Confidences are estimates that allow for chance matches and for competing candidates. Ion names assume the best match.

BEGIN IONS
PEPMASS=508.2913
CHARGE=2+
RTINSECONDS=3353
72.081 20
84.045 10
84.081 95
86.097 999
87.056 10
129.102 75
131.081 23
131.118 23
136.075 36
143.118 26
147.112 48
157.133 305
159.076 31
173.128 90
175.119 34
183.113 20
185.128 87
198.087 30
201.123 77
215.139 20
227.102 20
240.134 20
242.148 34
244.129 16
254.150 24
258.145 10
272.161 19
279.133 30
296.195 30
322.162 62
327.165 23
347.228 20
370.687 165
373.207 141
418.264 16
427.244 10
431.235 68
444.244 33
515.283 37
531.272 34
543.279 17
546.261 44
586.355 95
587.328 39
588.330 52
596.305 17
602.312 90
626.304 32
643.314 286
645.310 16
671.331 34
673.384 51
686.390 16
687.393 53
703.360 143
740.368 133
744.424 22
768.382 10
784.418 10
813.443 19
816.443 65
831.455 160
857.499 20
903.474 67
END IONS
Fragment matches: y(1) +K (147.112), y(3) +SL (347.228), y(4) +A (418.264), y(6) +PA (586.355), y(7) +S (673.384), y(8) +A (744.424), y(9) +S (831.455), b(2) +AI (185.128), b(3) +S (272.161), y(1)-18 (129.102), y(9)-18 (813.443), b(3)-18 (254.150), a(2) (157.133), int SA-28 (131.081), int SA (159.076), int IS-28 (173.128), int IS-18 (183.113), int IS (201.123), int PAA (240.134), int ASPA (327.165), immonium K-17 (84.081), immonium L/I (86.097)
Suggested sequence: AISASPAASLK, very strong, 99%
Modified residues: none; Elemental formula: C44H78N12O15; Monoisotopic mass: 1014.5710 Da; Mass error: -2.9 ppm; Matched intensity: 53%; Cleavages seen: 7 of 10; Protein's organism: Saccharomyces cerevisiae; Order not fixed by the main ion series: A1-I2, P6-A7, S9-L10

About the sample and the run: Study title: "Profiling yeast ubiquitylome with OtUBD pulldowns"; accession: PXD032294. The biological source of the sample is Saccharomyces cerevisiae. Conditions of this sample: material: whole cell lysate, affinity pulldown eluate; medium: YPD; time: mid-exponential phase. The proteins were cleaved with trypsin. The experiment used Q Exactive as its mass spectrometer.